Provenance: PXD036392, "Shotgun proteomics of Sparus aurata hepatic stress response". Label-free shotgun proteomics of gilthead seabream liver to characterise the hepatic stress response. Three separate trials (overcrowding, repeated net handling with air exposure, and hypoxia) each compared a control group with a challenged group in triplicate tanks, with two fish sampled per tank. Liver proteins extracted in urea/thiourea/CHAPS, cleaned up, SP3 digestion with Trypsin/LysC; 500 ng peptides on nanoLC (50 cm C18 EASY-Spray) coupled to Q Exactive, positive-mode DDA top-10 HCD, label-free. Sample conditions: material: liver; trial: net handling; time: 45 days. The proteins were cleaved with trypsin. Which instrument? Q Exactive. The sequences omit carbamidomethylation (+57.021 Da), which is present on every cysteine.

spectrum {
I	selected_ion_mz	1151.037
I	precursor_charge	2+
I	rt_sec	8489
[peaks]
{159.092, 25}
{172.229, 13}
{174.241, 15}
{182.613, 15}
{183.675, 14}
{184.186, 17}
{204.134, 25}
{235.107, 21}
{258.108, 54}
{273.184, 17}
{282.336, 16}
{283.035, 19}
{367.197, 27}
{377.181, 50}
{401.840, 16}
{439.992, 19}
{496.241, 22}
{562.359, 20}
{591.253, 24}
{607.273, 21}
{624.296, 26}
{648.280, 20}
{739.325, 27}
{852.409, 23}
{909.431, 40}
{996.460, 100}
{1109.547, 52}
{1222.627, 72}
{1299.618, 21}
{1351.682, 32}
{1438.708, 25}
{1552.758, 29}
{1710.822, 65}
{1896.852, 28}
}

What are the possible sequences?
AADFWGTNSEILSGLDQEYGK
Assignment confidence: 99%

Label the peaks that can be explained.
  996.460 y(9)
  1222.627 y(11)
  1710.822 y(16)
  258.108 b(3)
  1109.547 y(10)
  909.431 y(8)
  1351.682 y(12)
  1552.758 y(14)
  367.197 y(3)
  739.325 y(6)
  624.296 y(5)
  1438.708 y(13)
  204.134 y(2)
  159.092 immonium W
  591.253 b(5)
  852.409 y(7)
  496.241 y(4)
  607.273 y(5)-NH3
  648.280 b(6)

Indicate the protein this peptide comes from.
Transport and golgi organization 2 homolog (Drosophila) (TANGO2, A0A671YMG7), residues 36 to 56.

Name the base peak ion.
You are looking at y(9) at m/z 996.460, which corresponds to the last 9 residues (SGLDQEYGK), charge 1+.

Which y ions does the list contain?
y2, y3, y4, y5, y6, y7, y8, y9, y10, y11, y12, y13, y14 and y16.

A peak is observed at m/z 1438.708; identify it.
The signal at m/z 1438.708 corresponds to y(13), namely the last 13 residues (SEILSGLDQEYGK), charge 1+.